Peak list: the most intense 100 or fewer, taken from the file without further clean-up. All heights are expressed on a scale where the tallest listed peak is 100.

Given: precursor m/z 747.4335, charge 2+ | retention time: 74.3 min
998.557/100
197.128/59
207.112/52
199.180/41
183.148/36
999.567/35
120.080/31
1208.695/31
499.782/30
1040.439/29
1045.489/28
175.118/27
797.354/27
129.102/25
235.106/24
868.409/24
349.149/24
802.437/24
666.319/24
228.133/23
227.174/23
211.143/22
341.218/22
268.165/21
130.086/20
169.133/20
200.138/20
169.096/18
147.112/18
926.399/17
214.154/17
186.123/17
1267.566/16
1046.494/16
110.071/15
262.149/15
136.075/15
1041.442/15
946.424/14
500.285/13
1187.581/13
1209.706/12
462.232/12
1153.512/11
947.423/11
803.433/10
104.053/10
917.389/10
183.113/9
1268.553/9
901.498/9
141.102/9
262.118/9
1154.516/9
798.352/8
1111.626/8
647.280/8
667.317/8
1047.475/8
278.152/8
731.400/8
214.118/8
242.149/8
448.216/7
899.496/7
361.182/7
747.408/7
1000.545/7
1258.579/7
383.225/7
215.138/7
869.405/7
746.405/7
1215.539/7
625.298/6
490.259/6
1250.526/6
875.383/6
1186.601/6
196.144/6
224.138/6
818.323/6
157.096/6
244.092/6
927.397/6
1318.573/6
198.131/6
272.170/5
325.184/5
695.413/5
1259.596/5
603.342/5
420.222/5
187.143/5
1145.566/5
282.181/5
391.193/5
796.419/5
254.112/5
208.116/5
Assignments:
  175.118 y(1)
  262.149 y(2)
  391.193 y(3)
  490.259 y(4)
  603.342 y(5)
  731.400 y(6)
  802.437 y(7)
  901.498 y(8)
  998.557 y(9)
  499.782 y(9)(2+)
  1208.695 y(11)
  215.138 b(2)
  383.225 b(4)
  197.128 b(2)-18
  268.165 b(3)-18
  187.143 a(2)
  282.181 int. APL
  198.131 b(2)-18 M+1
  500.285 y(9)(2+) M+1
  803.433 y(7) M+1
  999.567 y(9) M+1
  1209.706 y(11) M+1
Candidates: {"ITAPLPVAQLVESR": "99%"}
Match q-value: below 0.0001
From protein: Nicotinate phosphoribosyltransferase (pncB, A0A0K2GH92)
Protein positions: 112-125
Neutral mass: 1492.852 Da
Probably co-isolated: LLNLNEMGFTGER (2+, m/z 747.37): b(2) 227.174, b(3) 341.218, y(3) 361.182, y(6) 666.319, y(7) 797.354, y(8) 926.399, y(9) 1040.439, y(11) 1267.566

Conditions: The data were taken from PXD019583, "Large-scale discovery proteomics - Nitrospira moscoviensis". The sample was obtained from Nitrospira moscoviensis. Experimental condition: run type: fraction series; strain: M-1; genome: NZ_CP011801.1; material: cells; medium: NOB mineral salts medium with nitrite; setting: membrane bioreactor, steady state; extract: soluble protein fraction, high pH reversed-phase fractionated; fraction: high pH fraction 6. Digestion: trypsin. Acquired on Q Exactive.